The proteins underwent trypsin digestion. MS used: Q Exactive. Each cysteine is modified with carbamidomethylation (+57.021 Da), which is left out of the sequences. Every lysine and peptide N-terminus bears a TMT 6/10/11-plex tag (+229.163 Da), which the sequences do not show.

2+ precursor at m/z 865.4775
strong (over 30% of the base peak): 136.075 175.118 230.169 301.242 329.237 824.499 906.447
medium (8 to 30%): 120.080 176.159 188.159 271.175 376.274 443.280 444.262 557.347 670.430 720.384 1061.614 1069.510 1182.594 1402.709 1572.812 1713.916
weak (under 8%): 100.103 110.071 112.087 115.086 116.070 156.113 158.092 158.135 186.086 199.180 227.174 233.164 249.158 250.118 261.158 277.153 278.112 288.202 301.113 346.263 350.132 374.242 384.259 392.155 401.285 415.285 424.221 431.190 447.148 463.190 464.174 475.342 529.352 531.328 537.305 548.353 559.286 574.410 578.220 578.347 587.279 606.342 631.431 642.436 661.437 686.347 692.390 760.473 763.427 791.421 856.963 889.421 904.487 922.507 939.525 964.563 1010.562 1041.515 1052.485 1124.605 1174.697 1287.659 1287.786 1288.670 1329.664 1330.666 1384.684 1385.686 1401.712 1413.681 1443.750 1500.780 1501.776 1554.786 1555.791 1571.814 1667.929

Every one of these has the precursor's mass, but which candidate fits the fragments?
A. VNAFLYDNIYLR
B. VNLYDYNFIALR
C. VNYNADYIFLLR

Option: C; peptide: VNYNADYIFLLR. Ion matches (b and y): 6 for A, 6 for B and 20 for C.

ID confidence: 0.99
Identified fragments: 112.09 R-NH3 immonium, 120.08 F immonium, 136.08 Y immonium, 158.09 y_1-NH3, 175.12 y_1, 186.09 int. NA, 199.18 int. LL-CO, 227.17 int. LL, 230.17 cleaved tag, 233.16 int. IF-CO, 249.16 int. YI-CO, 250.12 int. NY-CO, 261.16 int. IF, 271.18 y_2-NH3, 277.15 int. YI, 278.11 int. NY, 288.20 y_2, 301.11 int. NAD, 301.24 a_1, 329.24 b_1, 350.13 int. ADY, 374.24 int. IFL, 384.26 y_3-NH3, 392.16 int. NYN, 401.29 y_3, 415.29 a_2, 424.22 int. YIF, 443.28 b_2, 463.19 int. NYNA, 464.17 int. YNAD, 531.33 y_4-NH3, 537.31 int. YIFL, 548.35 y_4, 578.35 a_3, 606.34 b_3, 661.44 y_5, 692.39 a_4, 720.38 b_4, 763.43 a_5, 791.42 b_5, 824.50 y_6, 856.96 p-NH3^2, 889.42 b_6-NH3, 906.45 b_6, 922.51 y_7-NH3, 939.53 y_7, 1010.56 y_8, 1041.52 a_7, 1052.49 b_7-NH3, 1069.51 b_7, 1124.61 y_9, 1182.59 b_8, 1287.66 y_10, 1329.66 b_9, 1384.68 y_11-NH3, 1401.71 y_11